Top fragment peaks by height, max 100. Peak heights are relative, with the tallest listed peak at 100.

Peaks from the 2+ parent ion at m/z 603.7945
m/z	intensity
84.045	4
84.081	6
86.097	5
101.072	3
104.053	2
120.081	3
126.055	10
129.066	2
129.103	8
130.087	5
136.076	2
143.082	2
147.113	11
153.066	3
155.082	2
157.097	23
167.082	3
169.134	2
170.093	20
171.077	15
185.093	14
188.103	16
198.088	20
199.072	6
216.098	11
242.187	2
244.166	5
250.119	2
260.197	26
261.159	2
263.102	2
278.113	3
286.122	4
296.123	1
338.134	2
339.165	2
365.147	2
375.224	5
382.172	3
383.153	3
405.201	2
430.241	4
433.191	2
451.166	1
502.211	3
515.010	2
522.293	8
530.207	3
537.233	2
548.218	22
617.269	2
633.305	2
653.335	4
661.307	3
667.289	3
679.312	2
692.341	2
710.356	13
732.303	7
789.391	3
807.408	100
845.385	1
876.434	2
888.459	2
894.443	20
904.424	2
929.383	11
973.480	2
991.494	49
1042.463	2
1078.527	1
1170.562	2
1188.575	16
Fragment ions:
m/z 147.11: y1 +K
m/z 260.20: y2 +L
m/z 375.22: y3 +D
m/z 522.29: y4 +F
m/z 653.34: y5 +M
m/z 710.36: y6 +G
m/z 807.41: y7 +P
m/z 894.44: y8 +S
m/z 991.49: y9 +P
m/z 1078.53: y10 +S
m/z 216.10: b2 +QS
m/z 129.10: y1-H2O
m/z 130.09: y1-NH3
m/z 242.19: y2-H2O
m/z 692.34: y6-H2O
m/z 789.39: y7-H2O
m/z 876.43: y8-H2O
m/z 973.48: y9-H2O
m/z 198.09: b2-H2O
m/z 199.07: b2-NH3
m/z 296.12: b3-NH3
m/z 382.17: b4-H2O
m/z 383.15: b4-NH3
m/z 537.23: b6-NH3
m/z 667.29: b7-H2O
m/z 929.38: b9-H2O
m/z 1042.46: b10-H2O
m/z 101.07: a1
m/z 188.10: a2
m/z 155.08: PG internal
m/z 157.10: SP-CO internal
m/z 167.08: SP-H2O internal
m/z 185.09: SP internal
m/z 263.10: FD internal
m/z 286.12: PGM internal
m/z 339.17: PSPG internal
m/z 433.19: PGMF internal
m/z 451.17: GMFD internal
m/z 548.22: PGMFD internal
m/z 661.31: PGMFDL internal
m/z 84.05: Q-NH3 immonium
m/z 84.08: K-NH3 immonium
m/z 86.10: L/I immonium
m/z 104.05: M immonium
m/z 120.08: F immonium
Potential peptides:
1. QSPSPGMFDLK (prob. 99%)
Modifications: none; Elemental formula: C53H83N13O17S; Monoisotopic mass: 1205.5751 Da; Precursor error: -0.5 ppm; Bonds covered: 10 of 10; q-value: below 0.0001; Species: Verticillium dahliae; Observed mass: 1205.574 Da; Order not fixed by the main ion series: none

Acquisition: Taxon: Verticillium dahliae JR2. Experimental condition: strain: JR2; material: mycelium; medium: potato dextrose medium; time: 72 h growth; extract: GFP-Trap affinity pull-down. The proteins underwent trypsin digestion. The instrument used was Q Exactive HF. Where isotope peaks gave a fragment's charge, it was converted to its singly charged m/z.